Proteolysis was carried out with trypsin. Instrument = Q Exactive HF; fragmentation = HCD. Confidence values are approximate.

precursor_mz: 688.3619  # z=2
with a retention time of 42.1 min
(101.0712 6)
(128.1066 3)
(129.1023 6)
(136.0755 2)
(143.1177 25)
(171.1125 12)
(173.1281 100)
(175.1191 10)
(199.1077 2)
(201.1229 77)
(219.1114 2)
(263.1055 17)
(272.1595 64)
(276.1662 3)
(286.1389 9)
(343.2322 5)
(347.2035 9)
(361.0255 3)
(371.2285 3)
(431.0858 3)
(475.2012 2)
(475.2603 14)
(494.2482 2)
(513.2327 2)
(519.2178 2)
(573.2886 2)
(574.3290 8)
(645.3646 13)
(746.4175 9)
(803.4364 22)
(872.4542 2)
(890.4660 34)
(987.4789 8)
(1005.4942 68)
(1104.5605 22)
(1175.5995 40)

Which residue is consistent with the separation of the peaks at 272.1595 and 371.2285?
Subtraction gives 99.0690, which matches the residue mass of valine (V) (99.0684).

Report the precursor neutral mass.
Neutral mass: 1374.709 Da; formula: (m/z − 1.00728) × 2.

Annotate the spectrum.
* 173.1281 = a2
* 201.1229 = b2
* 1005.4942 = y10
* 272.1595 = b3
* 1175.5995 = y12
* 890.4660 = y9
* 143.1177 = internal-VA-CO
* 1104.5605 = y11
* 803.4364 = y8
* 475.2603 = y4
* 645.3646 = y6
* 171.1125 = internal-VA
* 175.1191 = y1
* 347.2035 = y3
* 746.4175 = y7
* 286.1389 = internal-AVD
* 574.3290 = y5
* 987.4789 = y10-H2O
* 101.0712 = imm(Q)
* 343.2322 = a4
* 276.1662 = y2
* 371.2285 = b4
* 494.2482 = y10-H2O++
* 872.4542 = y9-H2O
* 573.2886 = b6

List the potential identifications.
TVAVDSGTAVQATR
Estimated confidence: 0.99

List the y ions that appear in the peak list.
y1, y2, y3, y4, y5, y6, y7, y8, y9, y10, y11 and y12.

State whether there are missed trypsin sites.
None.

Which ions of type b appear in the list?
b2, b3, b4 and b6.